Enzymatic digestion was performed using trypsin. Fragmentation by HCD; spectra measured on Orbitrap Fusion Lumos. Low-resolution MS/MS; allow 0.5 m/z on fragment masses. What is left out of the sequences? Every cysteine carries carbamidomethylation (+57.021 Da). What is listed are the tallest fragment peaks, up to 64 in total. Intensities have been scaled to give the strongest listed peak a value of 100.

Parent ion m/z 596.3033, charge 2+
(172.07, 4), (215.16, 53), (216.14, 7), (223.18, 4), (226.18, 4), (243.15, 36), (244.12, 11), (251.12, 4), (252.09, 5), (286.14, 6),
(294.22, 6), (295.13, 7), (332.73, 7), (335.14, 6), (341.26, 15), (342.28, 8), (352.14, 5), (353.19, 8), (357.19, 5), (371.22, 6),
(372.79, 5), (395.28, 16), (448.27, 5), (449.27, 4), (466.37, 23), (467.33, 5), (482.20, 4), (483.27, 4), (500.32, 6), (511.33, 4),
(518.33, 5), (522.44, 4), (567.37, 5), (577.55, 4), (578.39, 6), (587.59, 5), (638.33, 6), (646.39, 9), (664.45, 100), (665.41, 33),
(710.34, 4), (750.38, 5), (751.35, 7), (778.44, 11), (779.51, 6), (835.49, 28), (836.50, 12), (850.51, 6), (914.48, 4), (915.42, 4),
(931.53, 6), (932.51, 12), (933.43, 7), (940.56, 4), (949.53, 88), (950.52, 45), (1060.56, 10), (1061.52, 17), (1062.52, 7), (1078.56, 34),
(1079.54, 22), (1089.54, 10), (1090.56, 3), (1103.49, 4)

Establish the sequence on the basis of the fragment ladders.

The precursor sits at m/z 596.3033 with charge 2+, so the neutral mass is 1190.592 Da.

From the C-terminus, the y series, with water plus one proton (19.018) as its origin:
y2 294.22: +275.20 = a gap (could be C(+57.02) + D, or F + K/Q, or K/Q + M(+15.99), in either order)
y3 395.28: +101.06 = T
y4 466.37: +71.09 = A
y5 567.37: +101.00 = T
y6 664.45: +97.08 = P
y7 778.44: +113.99 = N
y8 835.49: +57.05 = G
y9 949.53: +114.04 = N
y10 1078.56: +129.03 = E
Intact peptide (MH+) less the final y ion: 113.04 = L/I

b ladder, starting at 1.007 for a proton, read from the N-terminus:
b2 243.15: +242.14 = a gap (could be E + L/I, or K/Q + N, in either order)
b3 357.19: +114.04 = N

Putting the steps together: LENGNPTAT[gap 275.20]. This is not a full sequence. I and L are not distinguished.

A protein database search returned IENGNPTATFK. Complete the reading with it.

275.20 = FK (calculated 275.163)
Total: 1190.593 Da calculated, 1190.592 Da from the precursor.

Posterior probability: 0.99
Labelled peaks: 215.16 a2 | 243.15 b2 | 294.22 y2 | 332.73 y6++ | 357.19 b3 | 395.28 y3 | 448.27 y4-H2O | 466.37 y4 | 467.33 y4 isotope | 500.32 a5 | 511.33 b5-NH3 | 567.37 y5 | 646.39 y6-H2O | 664.45 y6 | 665.41 y6 isotope | 778.44 y7 | 835.49 y8 | 836.50 y8 isotope | 931.53 y9-H2O | 932.51 y9-NH3 | 933.43 y9-NH3 isotope | 949.53 y9 | 950.52 y9 isotope | 1060.56 y10-H2O | 1061.52 y10-NH3 | 1062.52 y10-NH3 isotope | 1078.56 y10 | 1079.54 y10 isotope